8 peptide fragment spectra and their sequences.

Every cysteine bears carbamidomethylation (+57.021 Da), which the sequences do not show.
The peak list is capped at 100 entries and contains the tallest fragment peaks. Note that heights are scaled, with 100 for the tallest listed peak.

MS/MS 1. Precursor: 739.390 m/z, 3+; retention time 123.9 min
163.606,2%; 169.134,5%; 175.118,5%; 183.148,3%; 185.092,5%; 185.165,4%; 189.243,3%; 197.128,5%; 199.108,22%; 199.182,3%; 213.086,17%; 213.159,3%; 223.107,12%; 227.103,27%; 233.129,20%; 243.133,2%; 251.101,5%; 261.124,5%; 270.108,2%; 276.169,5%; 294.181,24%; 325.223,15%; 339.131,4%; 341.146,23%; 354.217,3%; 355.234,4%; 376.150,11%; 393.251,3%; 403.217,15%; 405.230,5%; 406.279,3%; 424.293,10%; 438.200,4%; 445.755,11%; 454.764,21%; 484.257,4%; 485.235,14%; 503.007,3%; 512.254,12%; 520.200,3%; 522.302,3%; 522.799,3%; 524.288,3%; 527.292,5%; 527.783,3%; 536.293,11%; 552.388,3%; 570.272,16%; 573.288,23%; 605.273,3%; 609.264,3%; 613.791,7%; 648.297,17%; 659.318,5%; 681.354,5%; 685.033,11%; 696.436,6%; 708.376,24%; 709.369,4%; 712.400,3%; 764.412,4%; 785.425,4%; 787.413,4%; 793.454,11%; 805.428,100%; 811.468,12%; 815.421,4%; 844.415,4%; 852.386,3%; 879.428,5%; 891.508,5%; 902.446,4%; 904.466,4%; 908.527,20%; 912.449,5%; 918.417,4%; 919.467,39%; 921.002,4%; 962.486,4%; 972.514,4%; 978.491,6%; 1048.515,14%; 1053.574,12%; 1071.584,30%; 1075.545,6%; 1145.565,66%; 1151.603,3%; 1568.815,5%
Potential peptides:
1. YPDGSKPVKVPENPPSMVFK	fairly confident, 90%
Modified residues: none | Explained intensity: 71% | Source protein: Transgelin (TAGLN, Q01995) | Stretches of unproven order: G4-S5, P7-V8, P15-S16, F19-K20
Assignments: {"y7": 805.428, "y10": 1145.565, "y8": 919.467, "b10": 1071.584, "int PE": 227.103, "y2": 294.181, "y6": 708.376, "int PEN": 341.146, "y10²⁺": 573.288, "int PE-CO": 199.108, "a2": 233.129, "int PD": 213.086, "b6": 648.297, "int KPV": 325.223, "y7²⁺": 403.217, "y9": 1048.515, "int PDGSK": 485.235, "b10-H2O": 1053.574, "int PPSMV": 512.254, "b3": 376.150, "b10²⁺": 536.293, "y19³⁺": 685.033, "int PVKV": 424.293, "b17²⁺": 912.449, "y3²⁺": 197.128, "b2": 261.124, "b10-H2O²⁺": 527.292, "y2-H2O": 276.169, "int PS": 185.092, "int PPSMVF": 659.318, "b8": 844.415, "y8-NH3": 902.446, "b9": 972.514, "y17²⁺": 921.002, "int PENP": 438.200, "y7-H2O": 787.413, "b5": 520.200, "b10-NH3²⁺": 527.783, "y4": 524.288, "b11-NH3": 1151.603, "y3": 393.251, "int PDG": 270.108}

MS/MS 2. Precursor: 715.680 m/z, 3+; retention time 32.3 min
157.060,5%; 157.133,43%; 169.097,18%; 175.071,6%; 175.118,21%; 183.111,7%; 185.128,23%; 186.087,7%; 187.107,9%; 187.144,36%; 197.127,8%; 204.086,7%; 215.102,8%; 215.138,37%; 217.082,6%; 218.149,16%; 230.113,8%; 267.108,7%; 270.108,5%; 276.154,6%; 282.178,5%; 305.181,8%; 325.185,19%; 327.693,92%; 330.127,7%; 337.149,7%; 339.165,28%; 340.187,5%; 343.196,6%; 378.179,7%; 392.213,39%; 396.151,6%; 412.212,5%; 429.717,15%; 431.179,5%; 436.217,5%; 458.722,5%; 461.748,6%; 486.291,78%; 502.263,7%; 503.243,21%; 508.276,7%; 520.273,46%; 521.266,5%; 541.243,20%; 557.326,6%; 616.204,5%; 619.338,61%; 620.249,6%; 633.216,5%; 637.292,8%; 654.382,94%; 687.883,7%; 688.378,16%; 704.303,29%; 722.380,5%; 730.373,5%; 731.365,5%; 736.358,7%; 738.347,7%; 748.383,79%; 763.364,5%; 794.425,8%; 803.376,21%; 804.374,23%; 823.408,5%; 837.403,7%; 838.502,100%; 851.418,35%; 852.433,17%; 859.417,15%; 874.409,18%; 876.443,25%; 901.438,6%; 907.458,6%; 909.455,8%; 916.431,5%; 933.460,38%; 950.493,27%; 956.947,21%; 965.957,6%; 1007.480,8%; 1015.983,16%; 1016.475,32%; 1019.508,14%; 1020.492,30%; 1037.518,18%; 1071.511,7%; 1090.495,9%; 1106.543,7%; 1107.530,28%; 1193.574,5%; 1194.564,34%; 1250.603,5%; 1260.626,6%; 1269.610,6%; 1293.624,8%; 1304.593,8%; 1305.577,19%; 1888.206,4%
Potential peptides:
1. ITQIEHEVSSSGQEVQSSAK picked at isotope +1	fairly confident, 90%
Modified residues: none | Explained intensity: 50% | Source protein: Keratin, type I cytoskeletal 9 (KRT9, P35527) | Stretches of unproven order: I4-H6, A19-K20
Assignments: {"y7": 748.383, "y6": 619.338, "y5": 520.273, "y4": 392.213, "y9": 933.460, "b2": 215.138, "a2": 187.144, "b7": 851.418, "y12": 1194.564, "y10": 1020.492, "y11": 1107.530, "b8": 950.493, "y8": 876.443, "b15-NH3²⁺": 804.374, "y18-NH3²⁺": 956.947, "y5-NH3": 503.243, "b3-H2O": 325.185, "int VS-H2O": 169.097, "b9": 1037.518, "y2": 218.149, "y19²⁺": 1015.983, "y8-NH3": 859.417, "y8-H2O²⁺": 429.717, "b9-H2O": 1019.508, "y11-NH3": 1090.495, "int VS": 187.107, "y13": 1293.624, "b2-H2O": 197.127, "int TQ": 230.113, "y3": 305.181, "y19-NH3²⁺": 1007.480, "int GQ": 186.087, "b10-H2O": 1106.543, "int EH": 267.108, "y5-H2O": 502.263, "int EHE": 396.151, "y17²⁺": 901.438, "b3": 343.196, "int SS": 175.071, "y9-NH3": 916.431, "int SS-H2O": 157.060, "y7-NH3": 731.365, "y7-H2O": 730.373, "b14²⁺": 763.364, "b12-H2O": 1250.603, "y9-NH3²⁺": 458.722, "b6": 722.380, "b11-H2O": 1193.574}

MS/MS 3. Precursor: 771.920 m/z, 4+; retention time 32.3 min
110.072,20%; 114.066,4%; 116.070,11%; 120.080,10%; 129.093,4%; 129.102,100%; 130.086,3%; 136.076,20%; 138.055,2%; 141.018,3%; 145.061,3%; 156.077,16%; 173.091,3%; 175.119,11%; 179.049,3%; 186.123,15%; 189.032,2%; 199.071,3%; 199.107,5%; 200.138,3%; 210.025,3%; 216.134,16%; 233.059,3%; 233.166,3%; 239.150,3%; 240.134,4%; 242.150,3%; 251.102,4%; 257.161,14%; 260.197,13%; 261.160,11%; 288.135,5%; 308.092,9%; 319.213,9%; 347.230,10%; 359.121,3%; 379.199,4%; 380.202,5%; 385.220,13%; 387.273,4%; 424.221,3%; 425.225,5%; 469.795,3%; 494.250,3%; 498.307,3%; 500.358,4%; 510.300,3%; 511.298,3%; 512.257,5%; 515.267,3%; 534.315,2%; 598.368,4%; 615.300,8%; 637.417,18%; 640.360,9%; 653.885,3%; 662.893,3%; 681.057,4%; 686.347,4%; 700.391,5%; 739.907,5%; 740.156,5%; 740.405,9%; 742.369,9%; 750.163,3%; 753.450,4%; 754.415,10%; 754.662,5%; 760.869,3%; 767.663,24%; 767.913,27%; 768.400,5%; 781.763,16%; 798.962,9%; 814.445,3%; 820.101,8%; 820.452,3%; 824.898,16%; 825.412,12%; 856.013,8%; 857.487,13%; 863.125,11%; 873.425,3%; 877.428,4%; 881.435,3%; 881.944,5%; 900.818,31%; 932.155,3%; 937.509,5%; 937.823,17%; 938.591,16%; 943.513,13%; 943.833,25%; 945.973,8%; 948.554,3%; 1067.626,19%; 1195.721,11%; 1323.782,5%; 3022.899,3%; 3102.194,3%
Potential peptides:
1. AGKQLEDGRTLSDYNIQKESTLHLVLR	confident, 99%
Modified residues: none | Explained intensity: 48% | Stretches of unproven order: A1-G2, G8-D13, S20-L22, V25-L26
Assignments: {"y23³⁺": 900.818, "parent-NH3⁴⁺+i": 767.913, "parent-NH3⁴⁺": 767.663, "immonium H": 110.072, "immonium Y": 136.076, "y9": 1067.626, "y5": 637.417, "y8": 938.591, "b15²⁺": 824.898, "y20³⁺": 781.763, "int GK": 186.123, "b3": 257.161, "y24³⁺": 943.513, "b4": 385.220, "y14²⁺": 857.487, "y10": 1195.721, "y1": 175.119, "y22³⁺": 863.125, "b3-H2O²⁺": 120.080, "y5²⁺": 319.213, "y25⁴⁺+2i": 740.405, "b7": 742.369, "y21³⁺": 820.101, "b16²⁺+i": 881.944, "b14³⁺": 512.257, "y25⁴⁺+i": 740.156, "y11": 1323.782, "y25⁴⁺": 739.907, "y4": 500.358, "b3-NH3": 240.134, "y3": 387.273, "y10²⁺": 598.368, "b13²⁺": 686.347, "int QL": 242.150, "b5": 498.307, "b3-H2O": 239.150, "b16²⁺": 881.435, "y11-NH3²⁺": 653.885, "y8²⁺": 469.795, "y9²⁺": 534.315}

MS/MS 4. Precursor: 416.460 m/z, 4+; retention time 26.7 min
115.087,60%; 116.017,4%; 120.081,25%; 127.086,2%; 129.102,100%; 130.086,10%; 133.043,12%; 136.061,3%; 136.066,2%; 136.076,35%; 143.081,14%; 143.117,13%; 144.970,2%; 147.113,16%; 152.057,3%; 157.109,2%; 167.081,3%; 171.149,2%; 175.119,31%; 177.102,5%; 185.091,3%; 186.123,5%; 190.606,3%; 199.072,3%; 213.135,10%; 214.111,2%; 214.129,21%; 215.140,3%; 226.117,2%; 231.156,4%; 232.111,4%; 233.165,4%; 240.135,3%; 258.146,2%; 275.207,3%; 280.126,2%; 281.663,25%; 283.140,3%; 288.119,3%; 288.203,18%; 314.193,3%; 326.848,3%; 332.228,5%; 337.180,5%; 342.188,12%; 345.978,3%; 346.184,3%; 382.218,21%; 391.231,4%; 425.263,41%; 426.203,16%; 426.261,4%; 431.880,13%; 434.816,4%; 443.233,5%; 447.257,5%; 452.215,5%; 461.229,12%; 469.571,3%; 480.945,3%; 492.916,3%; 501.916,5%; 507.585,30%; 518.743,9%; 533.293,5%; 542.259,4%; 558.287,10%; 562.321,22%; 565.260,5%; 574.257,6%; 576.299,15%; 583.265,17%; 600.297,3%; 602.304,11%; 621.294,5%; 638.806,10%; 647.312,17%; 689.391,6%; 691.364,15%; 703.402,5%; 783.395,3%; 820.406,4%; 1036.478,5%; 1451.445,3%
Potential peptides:
1. [+43.0058]-VGGIKEDTEEHHLR	confident, 99%
Modified residues: carbamylation on the N-terminus | Explained intensity: 43% | Stretches of unproven order: none
Assignments: {"a1": 115.087, "y3": 425.263, "y1": 175.119, "y13³⁺": 507.585, "y4²⁺": 281.663, "y4": 562.321, "y2": 288.203, "y10²⁺": 647.312, "y9²⁺": 583.265, "y5": 691.364, "b1": 143.081, "y10³⁺": 431.880, "y7²⁺": 461.229, "y3²⁺": 213.135, "y8²⁺": 518.743, "y9-H2O²⁺": 574.257, "y8": 1036.478, "y5-H2O²⁺": 337.180, "y6": 820.406, "int KE-H2O": 240.135, "y5²⁺": 346.184, "y11³⁺": 469.571, "int KE": 258.146, "y1-H2O": 157.109}

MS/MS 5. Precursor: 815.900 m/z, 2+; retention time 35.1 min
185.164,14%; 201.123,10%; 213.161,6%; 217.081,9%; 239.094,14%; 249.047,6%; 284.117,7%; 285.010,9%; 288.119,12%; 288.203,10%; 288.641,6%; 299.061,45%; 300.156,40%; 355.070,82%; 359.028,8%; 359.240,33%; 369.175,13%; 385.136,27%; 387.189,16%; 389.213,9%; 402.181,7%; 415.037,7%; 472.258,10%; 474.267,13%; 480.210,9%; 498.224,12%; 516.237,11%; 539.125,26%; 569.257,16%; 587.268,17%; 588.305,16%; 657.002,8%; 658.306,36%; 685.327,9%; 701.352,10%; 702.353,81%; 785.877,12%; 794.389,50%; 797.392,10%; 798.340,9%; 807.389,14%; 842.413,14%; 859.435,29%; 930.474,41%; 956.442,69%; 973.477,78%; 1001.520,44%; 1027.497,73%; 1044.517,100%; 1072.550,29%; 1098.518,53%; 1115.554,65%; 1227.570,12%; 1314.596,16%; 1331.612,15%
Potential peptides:
1. ADLSEAANR[+0.9840]NNDALR	confident, 99%
Modified residues: citrullination on R9 | Explained intensity: 56% | Source protein: Vimentin (VIM, P08670) | Stretches of unproven order: A1-L3, L14-R15
Assignments: {"y9": 1044.517, "y6": 702.353, "y8": 973.477, "y9-NH3": 1027.497, "y10": 1115.554, "y10-NH3": 1098.518, "b3": 300.156, "b7": 658.306, "y3": 359.240, "y7": 859.435, "b6": 587.268, "b4": 387.189, "y12-NH3": 1314.596, "b6-H2O": 569.257, "y5": 588.305, "y7-NH3": 842.413, "y4": 474.267, "b4-H2O": 369.175, "y11-NH3": 1227.570, "int SEA": 288.119, "b5-H2O": 498.224, "y2": 288.203, "int LS": 201.123, "int SE": 217.081, "y6-NH3": 685.327}

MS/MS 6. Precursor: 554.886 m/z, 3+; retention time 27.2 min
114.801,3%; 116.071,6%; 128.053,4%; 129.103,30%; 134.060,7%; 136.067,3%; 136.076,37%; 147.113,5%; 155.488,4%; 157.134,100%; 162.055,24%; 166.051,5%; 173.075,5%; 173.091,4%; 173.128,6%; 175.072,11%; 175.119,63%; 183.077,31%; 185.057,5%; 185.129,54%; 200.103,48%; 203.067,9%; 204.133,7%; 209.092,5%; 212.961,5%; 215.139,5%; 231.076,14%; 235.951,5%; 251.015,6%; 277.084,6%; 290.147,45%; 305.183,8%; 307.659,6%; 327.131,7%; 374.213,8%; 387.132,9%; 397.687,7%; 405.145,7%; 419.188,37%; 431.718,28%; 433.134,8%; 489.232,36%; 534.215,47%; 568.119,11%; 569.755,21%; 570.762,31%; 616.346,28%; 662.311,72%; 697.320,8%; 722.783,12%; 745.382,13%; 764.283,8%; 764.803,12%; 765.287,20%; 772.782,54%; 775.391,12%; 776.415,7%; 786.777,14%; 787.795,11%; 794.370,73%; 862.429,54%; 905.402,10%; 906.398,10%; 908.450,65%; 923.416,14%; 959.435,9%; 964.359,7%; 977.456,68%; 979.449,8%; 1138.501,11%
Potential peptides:
1. CDSCYDSIKDEDR	confident, 99%
Modified residues: only the fixed ones | Explained intensity: 37% | Source protein: WD repeat and FYVE domain-containing protein 1 (WDFY1, Q8IWB7) | Stretches of unproven order: C1-C4
Assignments: {"y5": 662.311, "y8": 977.456, "y1": 175.119, "y7": 862.429, "y4": 534.215, "y2": 290.147, "immonium Y": 136.076, "y3": 419.188, "y8²⁺": 489.232, "y9²⁺": 570.762, "y7²⁺": 431.718, "y6": 775.391, "y8-H2O": 959.435}

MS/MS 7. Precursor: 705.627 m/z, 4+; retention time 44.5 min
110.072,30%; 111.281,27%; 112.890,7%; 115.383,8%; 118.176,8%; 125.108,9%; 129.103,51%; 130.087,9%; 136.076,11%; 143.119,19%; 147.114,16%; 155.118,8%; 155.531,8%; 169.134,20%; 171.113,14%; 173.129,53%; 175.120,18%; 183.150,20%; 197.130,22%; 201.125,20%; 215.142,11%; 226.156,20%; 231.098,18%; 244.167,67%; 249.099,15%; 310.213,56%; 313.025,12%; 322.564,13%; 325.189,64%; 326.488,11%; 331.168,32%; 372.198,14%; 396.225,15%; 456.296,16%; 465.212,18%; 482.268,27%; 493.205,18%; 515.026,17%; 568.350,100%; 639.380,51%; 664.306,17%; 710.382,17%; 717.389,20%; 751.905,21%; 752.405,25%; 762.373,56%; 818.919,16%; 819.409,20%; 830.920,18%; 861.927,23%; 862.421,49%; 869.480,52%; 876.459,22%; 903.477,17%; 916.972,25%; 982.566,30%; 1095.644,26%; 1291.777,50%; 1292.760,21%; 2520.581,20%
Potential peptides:
1. [+43.0058]-FYNELRVAPEEHPVLLTEAPLNPK	fairly confident, 90%
Modified residues: carbamylation on the N-terminus | Explained intensity: 44% | Stretches of unproven order: F1-H12, P13-V14, T17-E18, P20-N22
Assignments: {"y5": 568.350, "y2": 244.167, "int PLN": 325.189, "int PVL": 310.213, "y8": 869.480, "y1-H2O": 129.103, "y6": 639.380, "y12": 1291.777, "y9": 982.566, "immonium H": 110.072, "y10": 1095.644, "y2-H2O": 226.156, "int PEEH": 493.205, "y1": 147.114, "int APLN": 396.225, "immonium Y": 136.076, "y1-NH3": 130.087}

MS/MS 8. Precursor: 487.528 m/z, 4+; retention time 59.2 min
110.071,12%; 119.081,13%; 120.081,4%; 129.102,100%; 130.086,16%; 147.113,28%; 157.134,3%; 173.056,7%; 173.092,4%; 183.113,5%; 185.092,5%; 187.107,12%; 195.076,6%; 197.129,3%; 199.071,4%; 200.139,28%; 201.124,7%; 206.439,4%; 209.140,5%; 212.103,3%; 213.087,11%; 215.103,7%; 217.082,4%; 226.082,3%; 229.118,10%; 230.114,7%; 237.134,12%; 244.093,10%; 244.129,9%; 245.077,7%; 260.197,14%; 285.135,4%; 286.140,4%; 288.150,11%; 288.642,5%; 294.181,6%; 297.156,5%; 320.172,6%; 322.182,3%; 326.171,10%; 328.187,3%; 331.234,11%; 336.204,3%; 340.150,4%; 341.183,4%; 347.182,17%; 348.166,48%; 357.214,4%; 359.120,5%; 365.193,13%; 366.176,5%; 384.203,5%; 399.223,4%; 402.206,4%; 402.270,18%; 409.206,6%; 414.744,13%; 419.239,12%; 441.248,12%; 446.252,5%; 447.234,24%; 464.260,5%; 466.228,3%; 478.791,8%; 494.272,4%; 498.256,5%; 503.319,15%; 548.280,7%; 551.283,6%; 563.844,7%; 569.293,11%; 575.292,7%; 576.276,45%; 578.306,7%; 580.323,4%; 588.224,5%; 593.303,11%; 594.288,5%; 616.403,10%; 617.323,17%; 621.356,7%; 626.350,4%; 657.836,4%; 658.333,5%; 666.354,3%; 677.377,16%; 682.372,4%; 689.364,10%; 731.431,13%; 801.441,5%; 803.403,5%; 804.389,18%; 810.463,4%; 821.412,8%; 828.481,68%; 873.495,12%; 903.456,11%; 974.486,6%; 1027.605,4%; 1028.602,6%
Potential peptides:
1. QVHVELDVAKPDLTAALK	confident, 99%
Modified residues: none | Explained intensity: 76% | Source protein: Glial fibrillary acidic protein (GFAP, P14136) | Stretches of unproven order: Q1-H3
Assignments: {"y1-H2O": 129.102, "y8": 828.481, "b3-NH3": 348.166, "b5-NH3": 576.276, "a2": 200.139, "y1": 147.113, "b4-NH3": 447.234, "b7-NH3": 804.389, "y4": 402.270, "b3-H2O": 347.182, "y1-NH3": 130.086, "y5": 503.319, "y2": 260.197, "b3": 365.193, "y8²⁺": 414.744, "y7": 731.431, "int VH": 237.134, "immonium H": 110.071, "int DV-CO": 187.107, "b5-H2O²⁺": 288.150, "int PD": 213.087, "b5": 593.303, "y3": 331.234, "b8-NH3": 903.456, "int PDLTAA": 569.293, "b6-NH3": 689.364, "y6": 616.403, "int VE": 229.118, "int PDL": 326.171, "int TAA": 244.129, "b7": 821.412, "y9²⁺": 478.791, "b5-H2O": 575.292, "int DV": 215.103, "int VE-CO": 201.124, "y12²⁺": 621.356, "y11²⁺": 563.844, "b9-NH3": 974.486, "int PDLTA": 498.256, "b7-H2O": 803.403, "b4-H2O": 446.252, "b5²⁺": 297.156, "int PD-CO": 185.092, "int VH-CO": 209.140, "b5-NH3²⁺": 288.642, "int HVE": 366.176, "b12-NH3²⁺+i": 658.333, "b4": 464.260, "b12-NH3²⁺": 657.836, "b7-H2O²⁺": 402.206, "int TA": 173.092, "int LDVA": 399.223, "int KPD": 341.183, "int DVA": 286.140, "y8-H2O": 810.463, "y7-H2O²⁺": 357.214, "y10": 1027.605, "int LDV": 328.187, "b12²⁺": 666.354, "int VHV": 336.204}

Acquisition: This one is from Homo sapiens. The experiment used HCD for fragmentation.